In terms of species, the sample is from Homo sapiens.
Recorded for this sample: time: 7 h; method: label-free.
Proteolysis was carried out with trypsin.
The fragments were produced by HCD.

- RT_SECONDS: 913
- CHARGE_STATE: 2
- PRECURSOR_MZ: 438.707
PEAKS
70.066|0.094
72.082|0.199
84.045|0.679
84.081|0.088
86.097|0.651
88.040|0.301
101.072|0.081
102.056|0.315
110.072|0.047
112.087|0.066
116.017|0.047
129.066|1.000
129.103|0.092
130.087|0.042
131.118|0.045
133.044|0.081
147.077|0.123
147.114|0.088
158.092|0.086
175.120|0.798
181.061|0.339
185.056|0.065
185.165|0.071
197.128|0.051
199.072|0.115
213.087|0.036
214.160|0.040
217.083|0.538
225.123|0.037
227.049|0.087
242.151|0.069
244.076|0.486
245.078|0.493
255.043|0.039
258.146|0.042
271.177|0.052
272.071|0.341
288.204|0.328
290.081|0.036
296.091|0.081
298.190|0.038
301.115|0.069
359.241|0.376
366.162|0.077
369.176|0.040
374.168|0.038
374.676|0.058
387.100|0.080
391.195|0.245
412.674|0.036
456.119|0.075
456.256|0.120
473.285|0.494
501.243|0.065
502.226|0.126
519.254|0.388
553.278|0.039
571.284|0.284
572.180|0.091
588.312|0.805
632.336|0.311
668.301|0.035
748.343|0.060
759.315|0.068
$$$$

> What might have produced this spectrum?
DELQSER - probable, 95%

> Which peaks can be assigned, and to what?
175.120 (y1) | 84.045 (Imm-E-H2O) | 86.097 (Imm-L/I) | 217.083 (a2) | 245.078 (b2) | 519.254 (y4) | 102.056 (Imm-E) | 632.336 (y5) | 88.040 (a1) | 391.195 (y3) | 502.226 (y4-NH3) | 158.092 (y1-NH3) | 101.072 (Imm-Q) | 112.087 (Imm-R-NH3) | 501.243 (y4-H2O) | 374.168 (y3-NH3)

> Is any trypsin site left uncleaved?
None.

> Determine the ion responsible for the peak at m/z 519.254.
It is y4 at m/z 519.254: the last 4 residues (QSER), charge 1+.

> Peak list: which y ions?
y1, y3, y4 and y5.